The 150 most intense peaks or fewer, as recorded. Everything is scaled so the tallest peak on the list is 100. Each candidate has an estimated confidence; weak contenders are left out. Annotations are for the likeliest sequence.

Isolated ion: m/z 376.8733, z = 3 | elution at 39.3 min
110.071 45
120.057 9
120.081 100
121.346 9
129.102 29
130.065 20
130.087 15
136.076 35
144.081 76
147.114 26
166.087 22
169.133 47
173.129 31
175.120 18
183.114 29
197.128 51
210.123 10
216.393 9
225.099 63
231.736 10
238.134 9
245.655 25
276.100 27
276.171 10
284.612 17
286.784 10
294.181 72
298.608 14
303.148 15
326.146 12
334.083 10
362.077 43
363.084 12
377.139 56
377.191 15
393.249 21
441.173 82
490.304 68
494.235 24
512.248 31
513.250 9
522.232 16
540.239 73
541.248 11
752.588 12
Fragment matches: imm F = 120.081, b4 = 441.173, b5 = 540.239, y2 = 294.181, y4 = 490.304, b2 = 225.099, y3^2+ = 197.128, imm H = 110.071, a5 = 512.248, y1-18 = 129.102, y1 = 147.114, y4^2+ = 245.655, y3 = 393.249, b5-18 = 522.232, y1-17 = 130.087, b3 = 326.146, y2-18 = 276.171, a5 M+1 = 513.250
Candidate sequences:
#1 SHTDVVPVFK, 99%
Modifications: none
Molecular formula: C52H81N13O15
Matched intensity: 56%
Cleavages seen: 8 of 9
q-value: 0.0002
Taxon: Homo sapiens
Measured neutral mass: 1127.598 Da

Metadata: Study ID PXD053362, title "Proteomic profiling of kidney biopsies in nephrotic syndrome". Origin (species): Homo sapiens. Sample conditions: material: laser-microdissected kidney biopsy tissue (FFPE); clinical group: idiopathic nephrotic syndrome. The digestion used trypsin. These are HCD spectra acquired on Orbitrap Exploris 480.